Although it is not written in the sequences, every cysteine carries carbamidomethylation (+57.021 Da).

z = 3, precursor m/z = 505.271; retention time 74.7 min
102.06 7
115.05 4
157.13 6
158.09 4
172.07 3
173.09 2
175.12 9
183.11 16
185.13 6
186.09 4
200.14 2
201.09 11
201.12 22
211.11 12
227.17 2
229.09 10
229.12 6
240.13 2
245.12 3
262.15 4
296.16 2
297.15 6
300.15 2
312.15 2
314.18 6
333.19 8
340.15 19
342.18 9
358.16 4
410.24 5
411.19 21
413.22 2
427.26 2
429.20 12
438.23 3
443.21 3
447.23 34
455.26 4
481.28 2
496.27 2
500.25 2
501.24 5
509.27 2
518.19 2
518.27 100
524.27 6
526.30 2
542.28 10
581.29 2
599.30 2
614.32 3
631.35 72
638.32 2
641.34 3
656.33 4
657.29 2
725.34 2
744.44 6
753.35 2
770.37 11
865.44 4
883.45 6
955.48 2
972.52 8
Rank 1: EVEAIGGNILANASR [0.99]
Modifications: none; Monoisotopic mass: 1512.7896 Da; Explained intensity: 86%; Backbone bonds with an ion: 13 of 14; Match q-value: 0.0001; Species: Marchantia polymorpha; Order not shown by the fragments: E1-V2
Annotated peaks: 102.06 is a1 | 115.05 is int. GG | 157.13 is int. AI-CO | 158.09 is y1-NH3 | 172.07 is int. GN | 173.09 is int. EA-CO | 175.12 is y1 | 185.13 is int. AI | 186.09 is int. AN | 201.09 is int. EA | 201.12 is a2 | 211.11 is b2-H2O | 227.17 is int. IL | 229.09 is int. GGN | 229.12 is b2 | 245.12 is y2-NH3 | 262.15 is y2 | 300.15 is int. VEA | 333.19 is y3 | 340.15 is b3-H2O | 342.18 is int. IGGN | 358.16 is b3 | 411.19 is b4-H2O | 429.20 is b4 | 447.23 is y4 | 500.25 is y5-H2O | 501.24 is y5-NH3 | 518.27 is y5 | 524.27 is b5-H2O | 542.28 is b5 | 581.29 is b6-H2O | 599.30 is b6 | 614.32 is y6-NH3 | 631.35 is y6 | 638.32 is b7-H2O | 656.33 is b7 | 744.44 is y7 | 753.35 is b8-NH3 | 770.37 is b8 | 865.44 is b9-H2O | 883.45 is b9 | 972.52 is y10

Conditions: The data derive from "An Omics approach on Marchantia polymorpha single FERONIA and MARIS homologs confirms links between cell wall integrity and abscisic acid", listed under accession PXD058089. The biological source of the sample is Marchantia polymorpha. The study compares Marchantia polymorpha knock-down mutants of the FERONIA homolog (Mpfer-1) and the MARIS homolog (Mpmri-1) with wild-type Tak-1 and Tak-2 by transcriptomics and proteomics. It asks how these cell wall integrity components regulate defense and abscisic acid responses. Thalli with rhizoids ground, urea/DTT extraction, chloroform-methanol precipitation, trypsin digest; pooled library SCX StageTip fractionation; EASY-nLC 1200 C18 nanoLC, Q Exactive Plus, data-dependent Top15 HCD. Sample details: run type: fraction series; material: thallus with rhizoids; pooled conditions: Tak-1, Tak-2, Mpfer-1, Mpmri-1; extract: strong cation exchange fractionation; fraction: SCX fraction 5. The digestion used trypsin. MS/MS on Q Exactive Plus, fragmentation by HCD.